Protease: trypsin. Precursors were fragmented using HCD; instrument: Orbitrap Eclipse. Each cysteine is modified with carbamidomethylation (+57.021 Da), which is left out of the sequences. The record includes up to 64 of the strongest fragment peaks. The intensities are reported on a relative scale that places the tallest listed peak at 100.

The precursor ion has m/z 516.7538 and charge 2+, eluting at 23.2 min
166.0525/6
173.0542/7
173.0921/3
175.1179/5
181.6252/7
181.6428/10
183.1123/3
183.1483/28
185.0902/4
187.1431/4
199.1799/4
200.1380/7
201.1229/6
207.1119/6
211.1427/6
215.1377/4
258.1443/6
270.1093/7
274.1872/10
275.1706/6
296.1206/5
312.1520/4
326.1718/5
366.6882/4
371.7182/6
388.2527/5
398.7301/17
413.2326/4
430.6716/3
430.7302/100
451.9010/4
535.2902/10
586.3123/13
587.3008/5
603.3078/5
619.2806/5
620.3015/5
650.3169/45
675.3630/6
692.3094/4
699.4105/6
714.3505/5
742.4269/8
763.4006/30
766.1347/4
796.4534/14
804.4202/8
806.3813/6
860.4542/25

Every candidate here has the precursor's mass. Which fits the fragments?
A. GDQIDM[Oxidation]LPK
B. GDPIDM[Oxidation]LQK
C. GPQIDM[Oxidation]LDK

Which one? B, GDPIDM[Oxidation]LQK. b and y ions with a match: 3 for A, 9 for B and 0 for C.

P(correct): 99%
Marked peaks: b2+ 173.0542, internal PI-CO 183.1483, internal PI 211.1427, y2-NH3+ 258.1443, b3+ 270.1093, y2+ 275.1706, internal DPI 326.1718, y3+ 388.2527, y7-CH4SO++ 398.7301, y7++ 430.7302, y4+ 535.2902, y5+ 650.3169, internal PIDM[Oxidation]LQ 714.3505, y6+ 763.4006, y7-CH4SO+ 796.4534, y7+ 860.4542